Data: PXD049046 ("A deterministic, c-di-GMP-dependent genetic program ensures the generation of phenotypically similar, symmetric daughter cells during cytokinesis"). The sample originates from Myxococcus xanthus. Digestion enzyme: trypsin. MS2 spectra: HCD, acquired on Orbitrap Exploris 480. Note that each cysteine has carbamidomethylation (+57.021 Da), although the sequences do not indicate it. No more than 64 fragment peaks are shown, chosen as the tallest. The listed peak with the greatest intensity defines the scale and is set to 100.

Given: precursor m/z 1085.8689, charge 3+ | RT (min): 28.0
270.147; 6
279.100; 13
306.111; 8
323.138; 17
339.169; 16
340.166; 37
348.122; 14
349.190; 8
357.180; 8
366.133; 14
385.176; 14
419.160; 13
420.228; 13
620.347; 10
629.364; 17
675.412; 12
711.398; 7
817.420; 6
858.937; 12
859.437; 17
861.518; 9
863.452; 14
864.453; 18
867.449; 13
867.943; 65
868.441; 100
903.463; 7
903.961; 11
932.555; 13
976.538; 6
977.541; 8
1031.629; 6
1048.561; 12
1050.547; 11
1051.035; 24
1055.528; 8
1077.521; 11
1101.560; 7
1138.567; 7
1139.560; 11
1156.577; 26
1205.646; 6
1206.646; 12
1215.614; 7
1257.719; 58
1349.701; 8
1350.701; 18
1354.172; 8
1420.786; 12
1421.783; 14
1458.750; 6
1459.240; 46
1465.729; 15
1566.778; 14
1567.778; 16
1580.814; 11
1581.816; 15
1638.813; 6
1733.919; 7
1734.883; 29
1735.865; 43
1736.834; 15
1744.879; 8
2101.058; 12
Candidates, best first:
1. NPQPINYDLTPSATYCYPEVASVGLTEKK (very likely)
Mods: only the fixed ones; Formula: C145H223N35O48S; Bond coverage: 10 of 28; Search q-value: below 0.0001
Assigned peaks:
270.147; 6 ?
279.100; 13 ?
306.111; 8 ?
323.138; 17 b(3)-NH3
339.169; 16 ?
340.166; 37 b(3)
348.122; 14 ?
349.190; 8 ?
357.180; 8 int. TPSA
366.133; 14 ?
385.176; 14 ?
419.160; 13 ?
420.228; 13 ?
620.347; 10 ?
629.364; 17 y(12)(2+)
675.412; 12 y(6)
711.398; 7 ?
817.420; 6 ?
858.937; 12 ?
859.437; 17 ?
861.518; 9 y(8)
863.452; 14 ?
864.453; 18 ?
867.449; 13 ?
867.943; 65 ?
868.441; 100 ?
903.463; 7 ?
903.961; 11 ?
932.555; 13 y(9)
976.538; 6 ?
977.541; 8 ?
1031.629; 6 y(10)
1048.561; 12 ?
1050.547; 11 ?
1051.035; 24 ?
1055.528; 8 b(9)
1077.521; 11 ?
1101.560; 7 ?
1138.567; 7 b(10)-H2O
1139.560; 11 b(10)-NH3
1156.577; 26 b(10)
1205.646; 6 ?
1206.646; 12 ?
1215.614; 7 ?
1257.719; 58 y(12)
1349.701; 8 ?
1350.701; 18 ?
1354.172; 8 ?
1420.786; 12 y(13)
1421.783; 14 y(13) M+1
1458.750; 6 y(26)(2+)
1459.240; 46 ?
1465.729; 15 ?
1566.778; 14 ?
1567.778; 16 ?
1580.814; 11 y(14)
1581.816; 15 y(14) M+1
1638.813; 6 ?
1733.919; 7 ?
1734.883; 29 ?
1735.865; 43 ?
1736.834; 15 ?
1744.879; 8 ?
2101.058; 12 ?